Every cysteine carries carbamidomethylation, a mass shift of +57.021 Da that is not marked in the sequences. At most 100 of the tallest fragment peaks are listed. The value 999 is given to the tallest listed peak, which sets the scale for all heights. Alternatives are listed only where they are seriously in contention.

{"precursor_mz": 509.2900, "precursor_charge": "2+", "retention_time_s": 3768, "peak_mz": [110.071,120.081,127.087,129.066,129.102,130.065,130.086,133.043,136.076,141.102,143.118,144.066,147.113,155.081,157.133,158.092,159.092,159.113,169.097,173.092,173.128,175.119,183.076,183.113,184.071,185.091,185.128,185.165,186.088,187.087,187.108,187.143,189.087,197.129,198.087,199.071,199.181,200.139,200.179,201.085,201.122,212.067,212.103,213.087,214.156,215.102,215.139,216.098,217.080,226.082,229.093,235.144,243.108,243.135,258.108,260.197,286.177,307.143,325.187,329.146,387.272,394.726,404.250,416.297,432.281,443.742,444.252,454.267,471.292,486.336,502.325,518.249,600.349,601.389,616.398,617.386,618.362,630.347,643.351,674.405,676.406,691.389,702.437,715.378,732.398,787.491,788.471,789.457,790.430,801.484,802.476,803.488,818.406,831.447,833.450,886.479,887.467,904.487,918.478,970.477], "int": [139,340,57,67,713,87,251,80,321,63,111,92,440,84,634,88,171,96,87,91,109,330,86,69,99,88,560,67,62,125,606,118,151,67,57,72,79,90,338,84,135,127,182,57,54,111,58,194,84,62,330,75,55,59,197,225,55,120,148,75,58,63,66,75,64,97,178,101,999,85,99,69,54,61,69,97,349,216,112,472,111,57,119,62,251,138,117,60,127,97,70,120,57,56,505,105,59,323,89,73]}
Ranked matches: {"IATNFPNLK": "very strong, 99%"}
Molecular formula: C47H76N12O13; Calculated mass: 1016.5655 Da; Explained intensity: 40%
Fragment ions: 120.081 = immonium F | 129.102 = y1-H2O | 130.086 = y1-NH3 | 147.113 = y1 | 157.133 = a2 | 185.128 = b2 | 260.197 = y2 | 286.177 = b3 | 325.187 = int PNL | 443.742 = y8-H2O²⁺ | 454.267 = y4-NH3 | 471.292 = y4 | 618.362 = y5 | 715.378 = y6-NH3 | 732.398 = y6 | 833.450 = y7 | 886.479 = y8-H2O | 887.467 = y8-NH3 | 904.487 = y8

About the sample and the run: Species of origin: Tenebrio molitor. The protease used was trypsin. Instrument = Q Exactive HF; fragmentation = HCD.